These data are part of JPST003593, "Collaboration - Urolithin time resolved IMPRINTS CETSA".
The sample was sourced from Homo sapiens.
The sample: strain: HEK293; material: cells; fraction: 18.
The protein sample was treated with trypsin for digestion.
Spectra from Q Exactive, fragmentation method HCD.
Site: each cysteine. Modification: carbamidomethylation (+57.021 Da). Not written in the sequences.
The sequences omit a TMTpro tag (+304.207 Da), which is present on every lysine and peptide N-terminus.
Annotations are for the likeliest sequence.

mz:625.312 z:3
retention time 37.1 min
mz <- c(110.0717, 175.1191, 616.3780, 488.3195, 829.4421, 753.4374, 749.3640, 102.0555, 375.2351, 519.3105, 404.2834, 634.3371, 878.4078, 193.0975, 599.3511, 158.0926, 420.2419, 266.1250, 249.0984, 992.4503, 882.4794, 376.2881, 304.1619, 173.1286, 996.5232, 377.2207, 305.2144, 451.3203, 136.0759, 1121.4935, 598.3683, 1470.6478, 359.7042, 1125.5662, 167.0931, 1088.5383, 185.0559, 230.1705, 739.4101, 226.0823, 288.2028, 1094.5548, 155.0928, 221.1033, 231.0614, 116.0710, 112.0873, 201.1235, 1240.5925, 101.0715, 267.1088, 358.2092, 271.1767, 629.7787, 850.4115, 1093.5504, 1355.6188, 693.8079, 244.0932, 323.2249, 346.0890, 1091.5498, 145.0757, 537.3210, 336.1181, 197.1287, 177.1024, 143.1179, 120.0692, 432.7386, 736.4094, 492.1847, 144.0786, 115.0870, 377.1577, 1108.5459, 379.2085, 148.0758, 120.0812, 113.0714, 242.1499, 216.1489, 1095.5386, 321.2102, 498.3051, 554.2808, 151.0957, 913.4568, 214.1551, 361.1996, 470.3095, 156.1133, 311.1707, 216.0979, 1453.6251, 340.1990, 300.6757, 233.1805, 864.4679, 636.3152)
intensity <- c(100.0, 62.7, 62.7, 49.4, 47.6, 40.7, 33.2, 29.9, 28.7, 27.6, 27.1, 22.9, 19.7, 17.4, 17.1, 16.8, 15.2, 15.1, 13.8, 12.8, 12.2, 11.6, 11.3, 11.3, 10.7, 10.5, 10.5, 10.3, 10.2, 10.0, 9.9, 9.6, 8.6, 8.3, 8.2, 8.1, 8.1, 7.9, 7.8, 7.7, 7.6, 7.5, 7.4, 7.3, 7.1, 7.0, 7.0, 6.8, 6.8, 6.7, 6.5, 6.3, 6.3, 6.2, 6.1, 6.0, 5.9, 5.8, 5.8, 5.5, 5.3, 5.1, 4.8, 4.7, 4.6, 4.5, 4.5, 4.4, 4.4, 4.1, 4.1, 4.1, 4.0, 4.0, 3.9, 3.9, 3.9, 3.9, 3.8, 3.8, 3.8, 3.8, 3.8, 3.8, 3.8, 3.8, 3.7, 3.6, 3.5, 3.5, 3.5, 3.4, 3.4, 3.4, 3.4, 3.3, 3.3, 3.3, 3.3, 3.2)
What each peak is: {"175.1191": "y1 +R", "288.2028": "y2 +L", "375.2351": "y3 +S", "488.3195": "y4 +L", "616.3780": "y5 +Q", "753.4374": "y6 +H", "377.2207": "y6++", "882.4794": "y7 +E", "996.5232": "y8 +N", "1125.5662": "y9 +E", "1240.5925": "y10 +D", "1355.6188": "y11 +N[+0.9840]", "1470.6478": "y12 +D", "404.2834": "b1 +V", "519.3105": "b2 +D", "634.3371": "b3 +N[+0.9840]", "749.3640": "b4 +D", "878.4078": "b5 +E", "992.4503": "b6 +N", "1121.4935": "b7 +E", "629.7787": "b8++ +H", "693.8079": "b9++ +Q", "850.4115": "b12++ +LSL", "158.0926": "y1-NH3", "271.1767": "y2-NH3", "358.2092": "y3-NH3", "470.3095": "y4-H2O", "598.3683": "y5-H2O", "599.3511": "y5-NH3", "736.4094": "y6-NH3", "864.4679": "y7-H2O", "432.7386": "y7-H2O++", "1108.5459": "y9-NH3", "554.2808": "y9-H2O++", "1453.6251": "y12-NH3", "376.2881": "a1", "173.1286": "internal LS-CO", "201.1235": "internal LS", "214.1551": "internal QL-CO", "216.0979": "internal EN-CO", "226.0823": "internal EN-H2O", "231.0614": "internal DN[+0.9840]", "242.1499": "internal QL", "244.0932": "internal EN", "249.0984": "internal EH-H2O", "266.1250": "internal HQ", "267.1088": "internal EH", "346.0890": "internal DN[+0.9840]D", "379.2085": "internal HQL", "101.0715": "imm Q", "102.0555": "imm E", "110.0717": "imm H", "112.0873": "imm R-NH3", "305.2144": "tag ion"}
Sequence: VDN[+0.9840]DENEHQLSLR
Chance of being right: 99%
Other contenders: none
PTMs: deamidation on N3 | Elemental formula: C71[13C]7H125N21[15N]2O30 | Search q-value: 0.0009 | Protein's organism: Homo sapiens | Measured neutral mass: 1872.914 Da | Stretches of unproven order: none